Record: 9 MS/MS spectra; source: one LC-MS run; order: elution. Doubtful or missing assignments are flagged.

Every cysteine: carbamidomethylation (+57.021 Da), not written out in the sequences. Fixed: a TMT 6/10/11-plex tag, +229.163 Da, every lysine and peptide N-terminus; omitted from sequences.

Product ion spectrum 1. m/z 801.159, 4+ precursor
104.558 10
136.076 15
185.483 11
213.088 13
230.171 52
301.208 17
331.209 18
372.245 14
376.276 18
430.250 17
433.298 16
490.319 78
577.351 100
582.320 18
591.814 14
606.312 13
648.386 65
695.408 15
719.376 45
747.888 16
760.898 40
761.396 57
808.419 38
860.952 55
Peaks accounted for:
y1 +K: 376.276
y2 +G: 433.298
y3 +G: 490.319
y4 +S: 577.351
y5 +A: 648.386
y6 +C: 808.419
b3 +TNH: 582.320
b4 +I: 695.408
b11++: 719.376
b12-H2O++: 760.898
b14-H2O++: 860.952
internal PD: 213.088
immonium Y: 136.076
intact tag: 230.171
b12-H2O++ iso1: 761.396
First choice: TNHIGHTGYLNTVTVSPDGSLCASGGK
Estimated probability: 90%
Calculated monoisotopic mass: 3200.6290 Da
Matched intensity: 83%

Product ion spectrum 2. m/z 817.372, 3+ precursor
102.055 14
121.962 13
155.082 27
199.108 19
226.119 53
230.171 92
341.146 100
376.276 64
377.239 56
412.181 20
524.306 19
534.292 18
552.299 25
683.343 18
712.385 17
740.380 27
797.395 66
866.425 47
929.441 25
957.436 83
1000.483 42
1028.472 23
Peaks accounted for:
y1 +K: 376.276
y3 +M[Oxidation]C: 683.343
b1 +F: 377.239
b2 +F: 524.306
b4 +SE: 740.380
b6 +GC: 957.436
b7 +A: 1028.472
a4: 712.385
a6: 929.441
a7: 1000.483
internal PG: 155.082
internal PT: 199.108
internal APG: 226.119
internal PGAD: 341.146
immonium E: 102.055
intact tag: 230.171
First choice: FFSEGCAPGADPTSNM[Oxidation]CK
Estimated probability: 90%
Calculated monoisotopic mass: 2449.1118 Da
Matched intensity: 78%

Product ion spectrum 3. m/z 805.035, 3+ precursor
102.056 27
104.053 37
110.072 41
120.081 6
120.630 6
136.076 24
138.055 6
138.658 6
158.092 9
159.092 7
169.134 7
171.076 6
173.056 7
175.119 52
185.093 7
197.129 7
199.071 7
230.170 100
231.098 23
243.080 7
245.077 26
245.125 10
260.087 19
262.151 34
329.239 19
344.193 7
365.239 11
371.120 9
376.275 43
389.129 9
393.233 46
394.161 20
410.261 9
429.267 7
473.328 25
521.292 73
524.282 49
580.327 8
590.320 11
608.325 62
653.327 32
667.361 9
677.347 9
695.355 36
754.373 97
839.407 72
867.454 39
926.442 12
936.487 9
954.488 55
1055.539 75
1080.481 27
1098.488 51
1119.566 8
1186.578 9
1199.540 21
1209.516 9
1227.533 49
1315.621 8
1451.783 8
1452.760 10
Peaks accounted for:
y1 +R: 175.119
y2 +S: 262.151
y4 +YV: 524.282
y5 +E: 653.327
y6 +T: 754.373
y7 +L: 867.454
y8 +S: 954.488
y9 +T: 1055.539
b1 +Y: 393.233
b2 +Q: 521.292
b3 +S: 608.325
b4 +S: 695.355
y1-NH3: 158.092
y2-NH3: 245.125
y3-NH3: 344.193
y8-H2O: 936.487
b3-H2O: 590.320
b4-H2O: 677.347
a1: 365.239
a3: 580.327
a4: 667.361
internal GD: 173.056
internal TE: 231.098
internal DE: 245.077
internal SGD: 260.087
internal SGDE: 389.129
internal TEY: 394.161
immonium E: 102.056
immonium M: 104.053
immonium Y: 136.076
intact tag: 230.170
First choice: YQSSQSGDEM[Oxidation]TSLTEYVSR
Estimated probability: 99%
Calculated monoisotopic mass: 2412.0954 Da
Matched intensity: 67%

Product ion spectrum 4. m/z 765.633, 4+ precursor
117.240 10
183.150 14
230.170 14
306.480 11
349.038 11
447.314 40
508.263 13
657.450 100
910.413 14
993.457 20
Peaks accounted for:
y2 +AK: 447.314
y4 +PL: 657.450
b2 +YD: 508.263
b6: 910.413
b7-H2O: 993.457
intact tag: 230.170
First choice: YDPSSMTIVSNASCTTNCLAPLAK
Estimated probability: 60%

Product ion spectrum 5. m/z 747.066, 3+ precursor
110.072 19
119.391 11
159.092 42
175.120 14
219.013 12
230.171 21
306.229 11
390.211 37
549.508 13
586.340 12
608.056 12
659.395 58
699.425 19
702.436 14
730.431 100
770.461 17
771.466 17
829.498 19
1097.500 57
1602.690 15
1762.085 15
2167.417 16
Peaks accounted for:
y1 +R: 175.120
y3 +SQ: 390.211
y9: 1097.500
b4: 659.395
b5 +A: 730.431
b6 +V: 829.498
a5: 702.436
intact tag: 230.171
First choice: TITNAVITVPAYFNDSQR
Estimated probability: 90%
Calculated monoisotopic mass: 2238.1847 Da
Matched intensity: 58%

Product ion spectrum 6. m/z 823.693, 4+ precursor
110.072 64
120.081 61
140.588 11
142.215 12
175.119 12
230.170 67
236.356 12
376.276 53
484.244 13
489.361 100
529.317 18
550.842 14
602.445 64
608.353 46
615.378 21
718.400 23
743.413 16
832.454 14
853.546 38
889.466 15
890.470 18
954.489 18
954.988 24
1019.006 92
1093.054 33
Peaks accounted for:
y1 +K: 376.276
y2 +I: 489.361
y3 +L: 602.445
y5 +NH: 853.546
b3 +LAD: 529.317
b5 +VD: 743.413
b6++ +K: 550.842
b7++ +D: 608.353
b9++ +GY: 718.400
b11++ +LD: 832.454
b13++ +DE: 954.489
b14++ +E: 1019.006
immonium H: 110.072
immonium F: 120.081
intact tag: 230.170
b13++ iso1: 954.988
First choice: LADVDKDGYLDDEEFALANHLIK
Estimated probability: 99%
Calculated monoisotopic mass: 3290.7643 Da
Matched intensity: 83%

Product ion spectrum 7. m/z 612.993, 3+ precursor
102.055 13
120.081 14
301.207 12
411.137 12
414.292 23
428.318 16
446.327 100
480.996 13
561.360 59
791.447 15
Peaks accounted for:
y6: 791.447
b1 +A: 301.207
b2 +L: 414.292
b3 +F: 561.360
immonium E: 102.055
immonium F: 120.081
First choice: ALFPGDSEIDQLFR
Estimated probability: 90%
Calculated monoisotopic mass: 1835.9621 Da
Matched intensity: 49%

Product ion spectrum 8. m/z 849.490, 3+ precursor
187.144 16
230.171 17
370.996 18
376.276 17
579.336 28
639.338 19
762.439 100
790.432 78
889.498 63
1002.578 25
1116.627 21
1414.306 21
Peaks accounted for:
y1 +K: 376.276
y5: 762.439
b3 +VYS: 579.336
b5 +PN: 790.432
b6 +V: 889.498
b7 +L: 1002.578
b8 +N: 1116.627
intact tag: 230.171
First choice: VYSPNVLNLTLIDLPGMTK
Estimated probability: 90%
Calculated monoisotopic mass: 2545.4595 Da
Matched intensity: 83%

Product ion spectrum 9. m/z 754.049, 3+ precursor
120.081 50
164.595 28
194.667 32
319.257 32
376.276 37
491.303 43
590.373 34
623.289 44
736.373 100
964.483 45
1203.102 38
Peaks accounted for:
y1 +K: 376.276
y2 +D: 491.303
y3 +V: 590.373
b3 +YDD: 623.289
b4 +L: 736.373
b6 +ID: 964.483
immonium F: 120.081
First choice: YDDLIDEFMEAVVDK
Estimated probability: 90%
Calculated monoisotopic mass: 2259.1386 Da
Matched intensity: 73%

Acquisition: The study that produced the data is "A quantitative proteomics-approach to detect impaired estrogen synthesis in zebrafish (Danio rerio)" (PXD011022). Organism: Danio rerio. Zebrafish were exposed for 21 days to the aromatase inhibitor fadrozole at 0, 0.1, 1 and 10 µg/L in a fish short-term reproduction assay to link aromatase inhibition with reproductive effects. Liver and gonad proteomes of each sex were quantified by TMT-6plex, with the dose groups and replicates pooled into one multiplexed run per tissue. Conditions of this sample: material: testis; time: 21 days exposure. Enzyme used for proteolysis: trypsin. Recorded on Q Exactive.